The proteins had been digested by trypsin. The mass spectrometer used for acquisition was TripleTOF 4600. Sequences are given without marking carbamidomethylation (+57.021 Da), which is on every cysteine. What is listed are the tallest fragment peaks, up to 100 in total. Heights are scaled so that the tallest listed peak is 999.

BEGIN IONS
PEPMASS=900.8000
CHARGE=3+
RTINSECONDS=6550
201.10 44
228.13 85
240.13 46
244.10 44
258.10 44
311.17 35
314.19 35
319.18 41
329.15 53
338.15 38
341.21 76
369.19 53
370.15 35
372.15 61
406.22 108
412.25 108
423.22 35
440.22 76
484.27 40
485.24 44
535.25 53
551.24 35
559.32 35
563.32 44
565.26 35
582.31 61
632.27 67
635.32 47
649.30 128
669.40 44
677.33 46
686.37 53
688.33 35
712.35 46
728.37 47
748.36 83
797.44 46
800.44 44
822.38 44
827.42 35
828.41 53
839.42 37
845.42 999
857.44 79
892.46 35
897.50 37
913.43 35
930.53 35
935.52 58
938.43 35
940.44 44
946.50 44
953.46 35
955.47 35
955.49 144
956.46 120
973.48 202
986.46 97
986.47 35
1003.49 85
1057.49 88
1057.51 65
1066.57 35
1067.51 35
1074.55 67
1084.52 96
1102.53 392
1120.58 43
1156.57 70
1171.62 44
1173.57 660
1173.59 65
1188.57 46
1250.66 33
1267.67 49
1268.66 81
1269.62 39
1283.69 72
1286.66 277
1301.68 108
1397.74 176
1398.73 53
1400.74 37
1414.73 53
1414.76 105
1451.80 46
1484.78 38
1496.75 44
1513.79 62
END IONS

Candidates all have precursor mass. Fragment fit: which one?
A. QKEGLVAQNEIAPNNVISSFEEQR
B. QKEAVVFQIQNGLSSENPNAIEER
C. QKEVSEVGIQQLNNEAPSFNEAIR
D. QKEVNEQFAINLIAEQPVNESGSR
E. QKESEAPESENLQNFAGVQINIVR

Option D.

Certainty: 99%
Ion assignments: 845.42 y8 | 1173.57 y11 | 1102.53 y10 | 1286.66 y23++ | 973.48 y9 | 1397.74 b12-NH3 | 649.30 y6 | 956.46 y9-NH3 | 1301.68 b11 | 406.22 y4 | 986.46 b8-NH3 | 1084.52 y10-H2O | 1057.49 b9-NH3 | 1003.49 b8 | 748.36 y7 | 1268.66 y12-H2O | 440.22 int(PVNE) | 1074.55 b19-H2O++ | 632.27 y6-NH3 | 1513.79 y14 | 369.19 b3-NH3 | 535.25 y5 | 828.41 y8-NH3 | 1414.73 b12 | 635.32 y12-NH3++ | 728.37 b6 | 240.13 b2-NH3 | 1496.75 y14-NH3 | 319.18 y3 | 1269.62 y12-NH3 | 839.42 b7-NH3 | 423.22 y8++ | 827.42 y8-H2O | 955.47 y9-H2O